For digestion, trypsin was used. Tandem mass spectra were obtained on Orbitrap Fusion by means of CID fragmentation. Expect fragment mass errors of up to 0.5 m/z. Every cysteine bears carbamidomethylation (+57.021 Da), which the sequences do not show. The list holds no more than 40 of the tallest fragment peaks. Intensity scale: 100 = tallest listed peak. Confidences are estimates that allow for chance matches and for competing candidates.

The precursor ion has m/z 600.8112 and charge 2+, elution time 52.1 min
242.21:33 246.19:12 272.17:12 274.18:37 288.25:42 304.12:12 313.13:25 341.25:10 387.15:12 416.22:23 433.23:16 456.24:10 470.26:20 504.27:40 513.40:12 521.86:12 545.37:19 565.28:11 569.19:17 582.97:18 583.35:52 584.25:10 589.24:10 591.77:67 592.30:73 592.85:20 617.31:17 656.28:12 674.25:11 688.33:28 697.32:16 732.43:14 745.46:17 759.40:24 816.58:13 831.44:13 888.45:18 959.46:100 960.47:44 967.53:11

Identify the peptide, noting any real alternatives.
LQAEAALAEER
Assignment confidence: confident

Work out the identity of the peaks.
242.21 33 b2
246.19 12 ?
272.17 12 ?
274.18 37 ?
288.25 42 ?
304.12 12 y2
313.13 25 b3
341.25 10 ?
387.15 12 ?
416.22 23 y3-NH3
433.23 16 y3
456.24 10 ?
470.26 20 ?
504.27 40 y4
513.40 12 b5
521.86 12 ?
545.37 19 ?
565.28 11 ?
569.19 17 ?
582.97 18 ?
583.35 52 ?
584.25 10 ?
589.24 10 ?
591.77 67 precursor-H2O^2+
592.30 73 ?
592.85 20 ?
617.31 17 y5
656.28 12 ?
674.25 11 ?
688.33 28 y6
697.32 16 b7
732.43 14 ?
745.46 17 ?
759.40 24 y7
816.58 13 ?
831.44 13 ?
888.45 18 y8
959.46 100 y9
960.47 44 y9 isotope
967.53 11 ?

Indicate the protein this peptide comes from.
Centrosomal protein of 162 kDa (AB1Y20_022191, A0AB34JH83), residues 118 to 128.

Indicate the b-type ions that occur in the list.
b2, b3, b5 and b7.